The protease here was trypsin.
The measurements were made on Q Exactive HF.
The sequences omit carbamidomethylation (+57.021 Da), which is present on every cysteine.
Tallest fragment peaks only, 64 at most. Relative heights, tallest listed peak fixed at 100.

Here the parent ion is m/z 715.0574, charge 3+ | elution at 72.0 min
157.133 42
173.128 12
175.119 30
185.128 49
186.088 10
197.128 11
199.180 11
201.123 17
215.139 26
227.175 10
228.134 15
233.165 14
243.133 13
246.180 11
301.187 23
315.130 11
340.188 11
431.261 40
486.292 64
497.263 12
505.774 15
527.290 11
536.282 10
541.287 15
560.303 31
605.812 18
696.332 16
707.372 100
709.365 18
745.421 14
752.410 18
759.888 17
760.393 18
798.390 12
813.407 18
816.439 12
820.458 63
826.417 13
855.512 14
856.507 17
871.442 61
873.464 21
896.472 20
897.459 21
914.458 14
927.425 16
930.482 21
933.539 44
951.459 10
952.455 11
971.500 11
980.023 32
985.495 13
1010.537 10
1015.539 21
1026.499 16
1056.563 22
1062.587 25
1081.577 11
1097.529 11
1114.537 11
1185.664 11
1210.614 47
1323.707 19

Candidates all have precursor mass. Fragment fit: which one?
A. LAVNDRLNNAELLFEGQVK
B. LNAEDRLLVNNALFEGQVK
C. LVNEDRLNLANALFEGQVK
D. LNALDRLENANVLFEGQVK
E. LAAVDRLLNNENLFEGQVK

Answer: A
Count the b and y ions that match: 19 for A, 8 for B, 7 for C, 9 for D and 9 for E.

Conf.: 0.99
What each peak is: y6 (707.372); y7 (820.458); b2 (185.128); b11 (1210.614); y8 (933.539); a2 (157.133); y4 (431.261); y17(2+) (980.023); y5 (560.303); int EL-CO (215.139); y9 (1062.587); y18(2+) (1015.539); y15(2+) (873.464); y16(2+) (930.482); b12 (1323.707); b11(2+) (605.812); b10(2+) (541.287); b9(2+) (505.774); int LN (228.134); int EL (243.133); b9-NH3(2+) (497.263); y17-NH3(2+) (971.500); int NAE (315.130); b10 (1081.577); y2 (246.180); int LL-CO (199.180); b9 (1010.537); int LL (227.175); int NA (186.088)